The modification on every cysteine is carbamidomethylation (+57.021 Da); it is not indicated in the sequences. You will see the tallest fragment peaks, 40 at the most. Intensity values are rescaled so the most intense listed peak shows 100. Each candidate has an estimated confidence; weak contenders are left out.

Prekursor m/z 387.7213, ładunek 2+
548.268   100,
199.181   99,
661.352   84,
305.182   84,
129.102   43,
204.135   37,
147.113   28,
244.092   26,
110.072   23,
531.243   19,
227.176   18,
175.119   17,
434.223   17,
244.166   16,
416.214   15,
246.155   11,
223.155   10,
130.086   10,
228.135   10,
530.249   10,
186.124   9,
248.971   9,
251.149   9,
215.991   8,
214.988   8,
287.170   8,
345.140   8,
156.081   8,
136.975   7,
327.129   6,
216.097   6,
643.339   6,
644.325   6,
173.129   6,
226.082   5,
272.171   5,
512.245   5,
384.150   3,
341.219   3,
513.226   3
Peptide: ILNETGK
Reliability: 99%
Other possibilities: n/a
Modified residues: none
Elemental formula: C33H59N9O12
Theoretical neutral mass: 773.4283 Da
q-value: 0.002
From protein: Queuosine 5'-phosphate N-glycosylase/hydrolase (QNG1, Q5T6V5)
Position in protein: 151-157
Precursor neutral mass: 773.428 Da
Annotated peaks:
147.113 y1+
204.135 y2+
305.182 y3+
434.223 y4+
548.268 y5+
661.352 y6+
227.176 b2+
341.219 b3+
129.102 y1-H2O+
130.086 y1-NH3+
186.124 y2-H2O+
287.170 y3-H2O+
416.214 y4-H2O+
531.243 y5-NH3+
643.339 y6-H2O+
644.325 y6-NH3+
199.181 a2+
216.097 NE-CO internal
226.082 NE-H2O internal
228.135 LN internal
244.092 NE internal
327.129 NET-H2O internal
345.140 NET internal

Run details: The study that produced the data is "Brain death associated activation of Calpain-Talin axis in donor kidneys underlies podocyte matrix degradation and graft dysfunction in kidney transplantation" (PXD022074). Organism of origin: Homo sapiens. Conditions of this sample: run type: fraction series; material: kidney cortex biopsy, pooled; fraction: gel slice 16. The proteins underwent trypsin digestion. Spectra were acquired on Q Exactive HF.